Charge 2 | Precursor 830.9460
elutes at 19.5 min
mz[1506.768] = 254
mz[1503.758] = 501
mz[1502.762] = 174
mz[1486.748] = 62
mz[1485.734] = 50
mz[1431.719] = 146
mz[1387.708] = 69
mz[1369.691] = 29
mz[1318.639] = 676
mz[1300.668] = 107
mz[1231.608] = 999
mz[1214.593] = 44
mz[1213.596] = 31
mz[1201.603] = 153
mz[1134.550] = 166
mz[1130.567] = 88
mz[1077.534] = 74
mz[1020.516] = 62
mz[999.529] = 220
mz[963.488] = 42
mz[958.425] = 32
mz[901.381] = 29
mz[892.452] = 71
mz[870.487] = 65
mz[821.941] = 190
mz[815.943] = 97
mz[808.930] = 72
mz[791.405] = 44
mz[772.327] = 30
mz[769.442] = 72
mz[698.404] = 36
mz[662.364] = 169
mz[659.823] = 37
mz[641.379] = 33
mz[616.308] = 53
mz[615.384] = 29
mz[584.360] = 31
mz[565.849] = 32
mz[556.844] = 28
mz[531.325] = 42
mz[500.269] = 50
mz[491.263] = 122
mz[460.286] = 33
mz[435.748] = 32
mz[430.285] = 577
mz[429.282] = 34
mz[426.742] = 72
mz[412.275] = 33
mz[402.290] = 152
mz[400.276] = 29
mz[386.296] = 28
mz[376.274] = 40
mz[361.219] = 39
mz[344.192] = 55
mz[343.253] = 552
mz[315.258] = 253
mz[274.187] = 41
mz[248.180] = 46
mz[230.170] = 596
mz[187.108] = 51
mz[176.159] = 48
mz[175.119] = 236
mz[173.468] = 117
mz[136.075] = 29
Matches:
* [+229.1629]-LSPGGGATEMAVSVR: firm, 99%
Molecular formula: C67[13C]4H122N19[15N]O23S | Bond coverage: 14 of 14 | Protein: T-complex protein 1 subunit gamma (CTHT_0002430, G0RZC0) | Residues: 429-443 | Order taken from the database: none
Peak annotations: 1231.608 [y13]; 1318.639 [y14]; 230.170 [intact tag]; 430.285 [b2]; 343.253 [b1]; 315.258 [a1]; 175.119 [y1]; 999.529 [b9]; 821.941 [prec-H2O++]; 662.364 [y6]; 1134.550 [y12]; 1201.603 [b11]; 402.290 [a2]; 1300.668 [b12]; 1130.567 [b10]; 1077.534 [y11]; 769.442 [b7]; 892.452 [y8]; 1387.708 [b13]; 870.487 [b8]; 1020.516 [y10]; 344.192 [y3-NH3]; 616.308 [y13++]; 187.108 [int VS]; 791.405 [y7]; 1214.593 [y13-H2O 13C]; 531.325 [y5]; 963.488 [y9]; 274.187 [y2]; 361.219 [y3]; 659.823 [y14++]; 698.404 [b6]; 460.286 [y4]; 412.275 [b2-H2O]; 641.379 [b5]; 584.360 [b4]; 1213.596 [y13-H2O]; 1369.691 [b13-H2O]

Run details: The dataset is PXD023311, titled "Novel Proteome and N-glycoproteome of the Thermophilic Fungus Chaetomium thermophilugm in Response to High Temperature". The specimen is from Thermochaetoides thermophila. Conditions of this sample: strain: CGMCC 3.17990; material: mycelium; medium: CCM medium; time: 3 days growth; temperature: 30, 50 and 55 °C mixed in one TMT set; fraction: 8. Proteins were digested with trypsin. Data were collected with HCD fragmentation on Q Exactive Plus.